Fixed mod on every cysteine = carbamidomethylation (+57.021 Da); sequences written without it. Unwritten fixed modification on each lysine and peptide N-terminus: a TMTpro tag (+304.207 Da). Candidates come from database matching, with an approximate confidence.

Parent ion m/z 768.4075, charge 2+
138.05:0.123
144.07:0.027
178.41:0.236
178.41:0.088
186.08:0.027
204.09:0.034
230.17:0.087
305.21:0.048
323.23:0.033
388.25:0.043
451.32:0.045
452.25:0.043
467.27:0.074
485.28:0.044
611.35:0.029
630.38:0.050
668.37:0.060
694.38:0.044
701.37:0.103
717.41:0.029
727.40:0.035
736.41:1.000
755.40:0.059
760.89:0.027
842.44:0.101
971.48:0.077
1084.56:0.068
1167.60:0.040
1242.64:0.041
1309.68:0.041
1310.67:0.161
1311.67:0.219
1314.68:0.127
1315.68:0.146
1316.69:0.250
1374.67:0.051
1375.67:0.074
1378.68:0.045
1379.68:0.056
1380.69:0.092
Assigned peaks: 451.32 [y_1 +K]; 611.35 [y_2 +C]; 668.37 [y_3 +G]; 755.40 [y_4 +S]; 842.44 [y_5 +S]; 971.48 [y_6 +E]; 1084.56 [y_7 +L]; 452.25 [b_1 +M[Oxidation]]; 694.38 [b_3 +LE]; 630.38 [b_3-CH4SO]; 717.41 [b_4-CH4SO]; 736.41 [p-CH4SO++]; 305.21 [cleaved tag]
Candidates:
1) M[Oxidation]LESSGCK: 0.90
Precursor mass error: +1.6 ppm; Explained intensity: 42%; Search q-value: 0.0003; Protein match: Pleckstrin homology-like domain family A member 1 (PHLDA1, Q8WV24); Protein positions: 142-149; Residues whose order the peaks leave open: none

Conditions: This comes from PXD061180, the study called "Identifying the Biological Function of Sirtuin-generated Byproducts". Sampled organism(s): Homo sapiens. Sample conditions: strain: HCT116; material: cell lysate; extract: soluble fraction after 48-58 °C heat gradient; multiplexed treatments: water control, O-acetyl-ADP-ribose, ADP-ribose, nicotinamide, NAD, AMP (1 mM each). Proteins were proteolysed with trypsin. The instrument in this experiment was Orbitrap Fusion Lumos; ions were fragmented by HCD.